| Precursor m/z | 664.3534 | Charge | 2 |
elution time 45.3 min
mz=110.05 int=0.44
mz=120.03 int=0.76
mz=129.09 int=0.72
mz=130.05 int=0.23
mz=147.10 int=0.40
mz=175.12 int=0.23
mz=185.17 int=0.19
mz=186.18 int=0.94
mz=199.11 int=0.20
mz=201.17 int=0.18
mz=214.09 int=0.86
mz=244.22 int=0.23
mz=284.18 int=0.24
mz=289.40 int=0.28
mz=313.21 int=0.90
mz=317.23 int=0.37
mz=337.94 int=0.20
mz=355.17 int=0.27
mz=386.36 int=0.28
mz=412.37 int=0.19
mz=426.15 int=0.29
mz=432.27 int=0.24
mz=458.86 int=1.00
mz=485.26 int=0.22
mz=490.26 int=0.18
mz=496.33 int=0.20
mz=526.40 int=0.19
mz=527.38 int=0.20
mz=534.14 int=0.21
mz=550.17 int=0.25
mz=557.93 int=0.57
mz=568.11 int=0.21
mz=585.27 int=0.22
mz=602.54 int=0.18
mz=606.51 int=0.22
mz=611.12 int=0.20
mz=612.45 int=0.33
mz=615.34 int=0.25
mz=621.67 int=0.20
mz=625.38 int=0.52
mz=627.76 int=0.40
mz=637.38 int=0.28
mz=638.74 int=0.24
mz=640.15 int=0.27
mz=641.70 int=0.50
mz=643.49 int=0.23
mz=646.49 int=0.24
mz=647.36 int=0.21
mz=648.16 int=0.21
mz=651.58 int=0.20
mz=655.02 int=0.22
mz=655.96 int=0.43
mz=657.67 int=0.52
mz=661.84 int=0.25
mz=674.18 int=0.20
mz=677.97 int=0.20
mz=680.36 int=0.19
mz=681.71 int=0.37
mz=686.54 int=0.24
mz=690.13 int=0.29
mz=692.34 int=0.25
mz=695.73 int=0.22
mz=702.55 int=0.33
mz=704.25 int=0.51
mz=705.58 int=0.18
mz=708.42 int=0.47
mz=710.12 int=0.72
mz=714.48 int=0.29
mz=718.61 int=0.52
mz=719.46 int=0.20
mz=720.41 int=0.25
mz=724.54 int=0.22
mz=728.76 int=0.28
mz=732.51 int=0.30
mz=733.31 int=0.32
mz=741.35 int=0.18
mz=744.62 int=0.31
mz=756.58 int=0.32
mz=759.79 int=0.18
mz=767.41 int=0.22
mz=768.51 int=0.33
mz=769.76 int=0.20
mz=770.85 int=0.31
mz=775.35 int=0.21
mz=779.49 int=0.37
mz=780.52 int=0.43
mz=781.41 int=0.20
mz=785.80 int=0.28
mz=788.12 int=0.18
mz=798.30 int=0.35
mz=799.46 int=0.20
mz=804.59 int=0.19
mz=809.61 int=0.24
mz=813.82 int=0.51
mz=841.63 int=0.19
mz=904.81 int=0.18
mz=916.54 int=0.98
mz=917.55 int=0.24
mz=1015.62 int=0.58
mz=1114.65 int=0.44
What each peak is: y8^2 458.86, y8 916.54, a2 186.18, b3 313.21, b2 214.09, imm(F) 120.03, y1-H2O 129.09, y9 1015.62, y10^2 557.93, y6 708.42, imm(H) 110.05, y10 1114.65, y1 147.10, y3 317.23, y7 779.49, y8 isotope 917.55, y4 432.27, b7 767.41, b4 412.37
Peptide: NVVVHAFEN(+0.98)GLK - 0.98
PTMs: deamidation on N9 | Formula: C60H94N16O18 | Matched intensity: 33% | Backbone bonds with an ion: 9 of 11 | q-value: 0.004 | Protein match: Rhoptry neck protein RON3 (RON3, S8EX30) | Organism: Toxoplasma gondii | Stretches of unproven order: N1-V2, G10-L11

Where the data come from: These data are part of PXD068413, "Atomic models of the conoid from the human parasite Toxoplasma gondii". This one is from Toxoplasma gondii. Protease used: trypsin. What were the spectra measured on? Orbitrap Eclipse. Fragment tolerance: 0.5 m/z.